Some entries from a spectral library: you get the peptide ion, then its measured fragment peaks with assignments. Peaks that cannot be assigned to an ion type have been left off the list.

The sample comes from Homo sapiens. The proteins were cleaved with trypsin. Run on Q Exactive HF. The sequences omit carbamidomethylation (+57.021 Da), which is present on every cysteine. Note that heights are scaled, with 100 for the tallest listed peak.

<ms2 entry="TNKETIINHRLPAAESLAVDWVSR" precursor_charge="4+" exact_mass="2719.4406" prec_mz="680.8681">
<mz_array>102.055 110.072 143.118 158.092 159.092 171.112 173.129 175.119 201.122 216.099 245.122 262.150 344.192 361.220 520.628 529.290 547.300 563.639 574.278 592.650 660.868 662.328 744.921 761.396 771.929 780.432 780.934 832.432 844.954 845.453 879.466 888.476 936.501 945.018 945.512 980.525</mz_array>
<intensity_array>5.7 4.7 17.9 4.5 35.7 4.0 8.5 19.1 5.6 5.7 6.3 18.6 7.7 30.9 6.6 4.6 91.5 4.9 4.9 22.7 7.8 100.0 7.0 74.0 5.9 18.2 21.5 68.1 25.1 35.7 56.2 42.4 6.4 10.2 26.5 18.7</intensity_array>
<assignment>"E immonium" "H immonium" "internal AV-CO" "y1-NH3" "W immonium" "internal AV" "internal SL-CO" "y1" "internal SL" "b2" "y2-NH3" "y2" "b3" "y3" "b14³⁺" "y4-H2O" "y4" "b15³⁺" "b5" "b16³⁺" "b11²⁺" "y5" "b13²⁺" "y6" "b14-NH3²⁺" "b14²⁺" "b14²⁺ 13C" "y7" "b15²⁺" "b15²⁺ 13C" "b16-H2O²⁺" "b16²⁺" "b17-NH3²⁺" "b17²⁺" "y8" "b18²⁺"</assignment>
</ms2>
Conf.: confident

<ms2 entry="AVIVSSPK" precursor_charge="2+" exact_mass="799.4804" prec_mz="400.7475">
<mz_array>129.103 130.086 143.118 147.112 171.113 244.166 331.203 418.229 517.298 630.377</mz_array>
<intensity_array>100.0 19.4 83.0 18.2 44.6 79.7 10.5 42.9 31.4 41.2</intensity_array>
<assignment>"y1-H2O" "y1-NH3" "a2" "y1" "b2" "y2" "y3" "y4" "y5" "y6"</assignment>
</ms2>
Conf.: confident

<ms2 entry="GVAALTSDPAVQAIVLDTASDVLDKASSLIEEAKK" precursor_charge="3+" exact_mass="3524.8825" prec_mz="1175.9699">
<mz_array>129.103 157.097 169.097 215.139 228.134 256.166 268.166 271.177 275.207 299.172 313.187 384.261 396.224 412.256 417.201 467.260 475.288 485.308 495.294 513.304 580.348 604.332 697.352 717.412 883.457 1004.560 1067.072 1075.592 1116.603 1203.694 1208.664 1264.189 1272.693 1318.723 1397.741 1406.257 1463.809 1507.280 1530.893 1557.806 1732.917 1905.030 2020.050 2133.164</mz_array>
<intensity_array>39.3 25.2 10.5 9.1 100.0 10.7 14.1 31.0 8.8 98.6 28.9 43.4 18.9 38.3 9.4 22.7 10.1 9.6 13.1 18.0 18.1 15.0 10.1 9.8 11.5 15.5 9.8 10.7 12.0 23.3 14.4 13.1 19.2 9.5 11.1 83.4 13.8 19.6 10.5 26.3 9.3 12.4 11.9 11.3</intensity_array>
<assignment>"a2" "b2" "internal PA" "internal LT" "b3" "internal AAL" "internal PAV" "a4" "y2" "b4" "internal QAI" "a5" "internal PAVQ" "b5" "internal LTSD" "internal PAVQA" "y4" "a6" "b6-H2O" "b6" "internal PAVQAI" "y5" "b8-H2O" "y6" "b10" "y9" "y20²⁺" "y10" "y21²⁺" "y11" "y23²⁺" "y24-NH3²⁺" "y24²⁺" "y12" "y27-NH3²⁺" "y27²⁺" "y28²⁺" "y29²⁺" "y14" "y30²⁺" "y16" "y18" "y19" "y20"</assignment>
</ms2>
Conf.: confident

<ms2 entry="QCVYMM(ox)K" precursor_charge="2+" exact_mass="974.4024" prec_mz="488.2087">
<mz_array>101.071 129.102 130.086 136.076 147.113 230.150 271.086 272.069 294.149 361.192 370.155 371.139 425.192 524.253 533.217 588.257</mz_array>
<intensity_array>27.4 100.0 32.4 8.6 70.0 27.5 8.4 43.9 29.6 11.0 7.9 6.5 11.2 13.6 13.1 28.7</intensity_array>
<assignment>"a1" "y1-H2O" "y1-NH3" "Y immonium" "y1" "y2-CH4SO" "b2-H2O" "b2-NH3" "y2" "y3-CH4SO" "b3-H2O" "b3-NH3" "y3" "y4-CH4SO" "b4-H2O" "y4"</assignment>
</ms2>
Conf.: fairly confident